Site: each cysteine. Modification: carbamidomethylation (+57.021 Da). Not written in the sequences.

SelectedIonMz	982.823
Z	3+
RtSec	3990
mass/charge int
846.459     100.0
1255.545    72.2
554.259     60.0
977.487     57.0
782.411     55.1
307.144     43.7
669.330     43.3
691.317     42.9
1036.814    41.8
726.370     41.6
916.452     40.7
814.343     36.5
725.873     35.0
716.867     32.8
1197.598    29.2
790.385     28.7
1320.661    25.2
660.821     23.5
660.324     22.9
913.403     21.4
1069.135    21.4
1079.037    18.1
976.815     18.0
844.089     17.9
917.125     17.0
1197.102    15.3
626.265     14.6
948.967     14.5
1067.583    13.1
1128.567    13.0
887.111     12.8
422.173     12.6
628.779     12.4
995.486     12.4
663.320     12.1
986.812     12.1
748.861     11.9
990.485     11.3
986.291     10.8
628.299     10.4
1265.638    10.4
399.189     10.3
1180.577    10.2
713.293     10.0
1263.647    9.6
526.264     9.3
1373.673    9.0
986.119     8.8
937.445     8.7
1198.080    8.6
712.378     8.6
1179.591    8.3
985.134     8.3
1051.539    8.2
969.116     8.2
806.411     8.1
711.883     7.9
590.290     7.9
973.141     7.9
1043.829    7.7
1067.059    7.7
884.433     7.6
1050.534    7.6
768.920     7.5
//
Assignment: SLSEHHVFLEGTLLKPNMVTSGFDCK
Assignment confidence: 0.99
Modifications: only the fixed ones
Theoretical neutral mass: 2945.4415 Da
Bonds covered: 19 of 25
Observed mass: 2945.447 Da
Residues whose order the peaks leave open: S1-L2, G11-T12, P16-M18, G22-F23, C25-K26
Fragment matches:
mz,ion
307.144,y2
399.189,b4-H2O
422.173,y3
526.264,a5
554.259,b5
590.290,b10^2+
626.265,y5
660.324,b12-H2O^2+
660.821,b12-H2O^2+ iso1
663.320,a6
669.330,b12^2+
691.317,b6
713.293,y6
716.867,b13-H2O^2+
725.873,b13^2+
726.370,b13^2+ iso1
748.861,y13^2+
782.411,b14^2+
790.385,b7
814.343,y7
846.459,b15^2+
884.433,y16^2+
887.111,y23^3+
913.403,y8
937.445,b8
948.967,y17^2+
976.815,precursor-H2O^3+
1050.534,b9
1051.539,b9 iso1
1067.059,b19^2+
1079.037,y19^2+
1128.567,y20^2+
1179.591,b10
1197.102,y21^2+
1197.598,y21^2+ iso1
1255.545,y11
1265.638,y22^2+
1320.661,b24^2+
1373.673,y24^2+

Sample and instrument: Organism: Adineta vaga. Experimental condition: material: whole animal soluble protein extract. Protease: trypsin. The measurements were made on timsTOF Pro.